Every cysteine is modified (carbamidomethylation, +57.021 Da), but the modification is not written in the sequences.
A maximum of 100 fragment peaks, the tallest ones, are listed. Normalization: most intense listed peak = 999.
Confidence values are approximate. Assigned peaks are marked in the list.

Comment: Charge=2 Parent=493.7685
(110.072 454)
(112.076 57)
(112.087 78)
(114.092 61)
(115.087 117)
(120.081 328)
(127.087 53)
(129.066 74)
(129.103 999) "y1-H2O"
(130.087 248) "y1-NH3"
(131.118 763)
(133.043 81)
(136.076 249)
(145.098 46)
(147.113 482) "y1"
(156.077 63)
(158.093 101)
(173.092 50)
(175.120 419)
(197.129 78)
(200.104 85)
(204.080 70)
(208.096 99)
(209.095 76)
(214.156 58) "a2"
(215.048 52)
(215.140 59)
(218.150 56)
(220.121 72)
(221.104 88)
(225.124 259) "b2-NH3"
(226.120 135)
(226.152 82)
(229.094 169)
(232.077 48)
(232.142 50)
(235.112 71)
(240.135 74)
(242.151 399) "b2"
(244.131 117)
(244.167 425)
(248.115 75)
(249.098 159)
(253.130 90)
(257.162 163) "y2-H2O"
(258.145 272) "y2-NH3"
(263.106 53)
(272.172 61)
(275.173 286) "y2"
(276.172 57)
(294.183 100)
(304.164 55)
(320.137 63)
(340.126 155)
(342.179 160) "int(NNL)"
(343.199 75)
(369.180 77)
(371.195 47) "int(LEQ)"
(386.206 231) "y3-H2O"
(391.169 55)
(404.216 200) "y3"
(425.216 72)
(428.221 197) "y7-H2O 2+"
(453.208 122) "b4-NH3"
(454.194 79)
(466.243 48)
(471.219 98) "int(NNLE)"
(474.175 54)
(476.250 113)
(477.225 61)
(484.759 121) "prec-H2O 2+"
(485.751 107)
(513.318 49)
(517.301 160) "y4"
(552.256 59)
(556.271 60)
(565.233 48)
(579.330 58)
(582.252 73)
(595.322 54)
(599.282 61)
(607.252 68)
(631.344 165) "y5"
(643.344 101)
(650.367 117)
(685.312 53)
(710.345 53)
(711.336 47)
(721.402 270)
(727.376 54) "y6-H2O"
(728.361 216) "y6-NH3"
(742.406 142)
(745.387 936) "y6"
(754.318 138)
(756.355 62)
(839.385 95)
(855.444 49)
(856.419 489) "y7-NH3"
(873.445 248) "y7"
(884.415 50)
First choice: LQNNLEQK (confidence 99%)
Theoretical neutral mass: 985.5193 Da; Explained intensity: 45%; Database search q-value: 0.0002; Stretches of unproven order: none

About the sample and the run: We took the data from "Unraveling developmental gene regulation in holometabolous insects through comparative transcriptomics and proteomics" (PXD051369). The sample originates from Bombyx mori. The digest was prepared with trypsin. Spectra from Orbitrap Exploris 480, fragmentation method HCD.